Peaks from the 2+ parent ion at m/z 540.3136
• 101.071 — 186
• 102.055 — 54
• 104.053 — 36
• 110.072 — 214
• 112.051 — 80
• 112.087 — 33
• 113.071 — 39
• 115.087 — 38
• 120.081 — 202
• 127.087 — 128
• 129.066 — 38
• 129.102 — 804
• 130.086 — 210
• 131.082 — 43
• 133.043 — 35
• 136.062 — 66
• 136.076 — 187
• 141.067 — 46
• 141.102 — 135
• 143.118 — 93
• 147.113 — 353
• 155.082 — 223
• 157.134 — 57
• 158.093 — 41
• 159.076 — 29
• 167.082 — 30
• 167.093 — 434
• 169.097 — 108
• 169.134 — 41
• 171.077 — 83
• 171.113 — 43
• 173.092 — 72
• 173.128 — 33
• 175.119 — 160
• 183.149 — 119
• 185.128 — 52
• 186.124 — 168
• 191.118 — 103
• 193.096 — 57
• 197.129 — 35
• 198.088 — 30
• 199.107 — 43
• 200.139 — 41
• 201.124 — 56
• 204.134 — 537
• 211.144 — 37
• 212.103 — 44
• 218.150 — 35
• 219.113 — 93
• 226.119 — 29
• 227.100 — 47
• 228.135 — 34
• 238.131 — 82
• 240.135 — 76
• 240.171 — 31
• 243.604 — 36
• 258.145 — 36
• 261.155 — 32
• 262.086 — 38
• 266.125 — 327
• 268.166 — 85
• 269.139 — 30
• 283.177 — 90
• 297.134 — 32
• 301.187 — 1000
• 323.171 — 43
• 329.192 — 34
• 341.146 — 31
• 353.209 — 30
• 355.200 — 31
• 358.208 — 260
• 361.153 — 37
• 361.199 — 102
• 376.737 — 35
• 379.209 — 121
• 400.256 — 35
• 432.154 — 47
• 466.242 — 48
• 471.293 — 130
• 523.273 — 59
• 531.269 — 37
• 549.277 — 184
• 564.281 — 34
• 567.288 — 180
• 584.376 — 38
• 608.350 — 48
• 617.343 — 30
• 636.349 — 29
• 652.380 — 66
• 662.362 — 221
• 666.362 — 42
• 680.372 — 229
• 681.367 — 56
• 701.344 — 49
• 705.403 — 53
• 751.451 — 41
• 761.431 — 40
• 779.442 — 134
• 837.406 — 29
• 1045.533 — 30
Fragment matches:
ion	m/z
y1 +K	147.113
y2 +G	204.134
y3 +P	301.187
y4 +V	400.256
b2 +(+57.02)-HA	266.125
b3 +I	379.209
b4 +S	466.242
b5 +T	567.288
b6 +I	680.372
b7 +V	779.442
y1-H2O	129.102
y1-NH3	130.086
y2-H2O	186.124
y3-H2O	283.177
b3-H2O	361.199
b5-H2O	549.277
b6-H2O	662.362
b7-H2O	761.431
a1	167.093
a2	238.131
a6	652.380
a7	751.451
internal PG-CO	127.087
internal PG	155.082
internal AI-CO	157.134
internal VP-CO	169.134
internal IS-CO	173.128
internal AI	185.128
internal VP	197.129
internal IS	201.124
Imm-H	110.072
Plausible peptides:
1. (+57.02)-HAISTIVPGK (prob. 65%)
2. H(+57.02)AISTIVPGK (prob. 5%)
3. anything else (prob. 30%)
These differ only in where the modification sits.
Measured neutral mass: 1078.613 Da

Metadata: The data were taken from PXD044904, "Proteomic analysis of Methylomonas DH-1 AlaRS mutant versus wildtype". The sample was obtained from Methylomonas sp. Sample details: strain: DH-1; material: cells; medium: nitrate mineral salts medium with 20% methane. The protein sample was treated with trypsin for digestion. The instrument in this experiment was Q Exactive Plus; ions were fragmented by HCD.